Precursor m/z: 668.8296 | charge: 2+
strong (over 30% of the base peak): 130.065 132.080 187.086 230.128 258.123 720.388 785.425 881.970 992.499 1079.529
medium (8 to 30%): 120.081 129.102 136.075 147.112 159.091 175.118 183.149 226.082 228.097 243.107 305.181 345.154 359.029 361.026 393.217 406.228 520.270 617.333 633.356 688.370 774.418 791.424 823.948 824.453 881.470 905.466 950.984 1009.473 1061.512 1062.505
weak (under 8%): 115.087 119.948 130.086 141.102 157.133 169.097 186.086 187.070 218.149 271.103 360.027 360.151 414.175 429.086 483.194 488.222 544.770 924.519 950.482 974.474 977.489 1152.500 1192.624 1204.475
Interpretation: AWSSNASLNTSAK
Confidence: very high, 99%
Chemical formula: C56H89N17O21; Precursor error: +2.1 ppm; Share of listed intensity explained: 47%; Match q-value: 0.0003; Source protein: E2 ubiquitin-conjugating enzyme (AXG93_1593s1180, A0A176WM85); Protein's organism: Marchantia polymorpha
Matched peaks: {"y1-H2O": 129.10, "y1-NH3": 130.09, "y1": 147.11, "imm W": 159.09, "int NA": 186.09, "y2": 218.15, "a2": 230.13, "b2": 258.12, "y3": 305.18, "b3": 345.15, "int SSNA": 360.15, "y4": 406.23, "b4-H2O": 414.18, "y5": 520.27, "y6": 633.36, "y7": 720.39, "y8": 791.42, "y9": 905.47, "y10": 992.50, "y11-H2O": 1061.51, "y11-NH3": 1062.51, "y11": 1079.53}

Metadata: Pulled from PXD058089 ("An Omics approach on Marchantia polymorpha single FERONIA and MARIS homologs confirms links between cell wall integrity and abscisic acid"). Sample: Marchantia polymorpha. Protease used: trypsin. Mass spectrometer: Q Exactive Plus. Fragmentation method: HCD.